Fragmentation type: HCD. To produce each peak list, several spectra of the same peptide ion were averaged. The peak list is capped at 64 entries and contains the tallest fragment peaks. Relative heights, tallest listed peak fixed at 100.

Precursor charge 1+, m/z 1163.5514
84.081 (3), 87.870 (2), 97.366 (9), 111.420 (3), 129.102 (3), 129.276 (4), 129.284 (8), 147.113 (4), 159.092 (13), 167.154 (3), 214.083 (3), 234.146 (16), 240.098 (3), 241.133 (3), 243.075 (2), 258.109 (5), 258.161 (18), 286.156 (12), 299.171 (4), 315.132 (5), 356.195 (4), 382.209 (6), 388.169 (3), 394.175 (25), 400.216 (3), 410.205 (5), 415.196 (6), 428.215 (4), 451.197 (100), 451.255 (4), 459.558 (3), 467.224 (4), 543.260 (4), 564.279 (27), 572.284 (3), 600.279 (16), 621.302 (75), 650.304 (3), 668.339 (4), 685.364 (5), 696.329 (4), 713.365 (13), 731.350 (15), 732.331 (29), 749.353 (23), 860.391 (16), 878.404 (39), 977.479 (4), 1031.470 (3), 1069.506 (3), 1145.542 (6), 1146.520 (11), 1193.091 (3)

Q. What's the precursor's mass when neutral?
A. It comes to 1162.544 Da, via (m/z − 1.00728) × 1.

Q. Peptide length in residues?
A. 10 residues in total.

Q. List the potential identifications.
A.
1. WVEQGIGC(cam)SK, probability 99%

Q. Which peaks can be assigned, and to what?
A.
451.197  y4
621.302  y6
878.404  y8
732.331  y7-17
564.279  y5
394.175  y3
749.353  y7
258.161  a2
860.391  y8-18
600.279  b5
234.146  y2
731.350  y7-18
159.092  imm(W)
713.365  b6
286.156  b2
1146.520  parent-17
1145.542  parent-18
415.196  b3
685.364  a6
315.132  internal-EQG
258.109  internal-EQ
356.195  internal-QGIG
299.171  internal-QGI
147.113  y1
543.260  b4
977.479  y9
696.329  b6-17
428.215  internal-EQGI
240.098  internal-EQ-18
129.102  y1-18
388.169  internal-GIGC(cam)
572.284  a5
84.081  imm(K-17)

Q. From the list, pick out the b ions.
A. b2, b3, b4, b5 and b6.

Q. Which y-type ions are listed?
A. y1, y2, y3, y4, y5, y6, y7, y8 and y9.

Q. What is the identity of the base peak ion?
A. m/z 451.197 = y4; the last 4 residues (GCSK), charge 1+.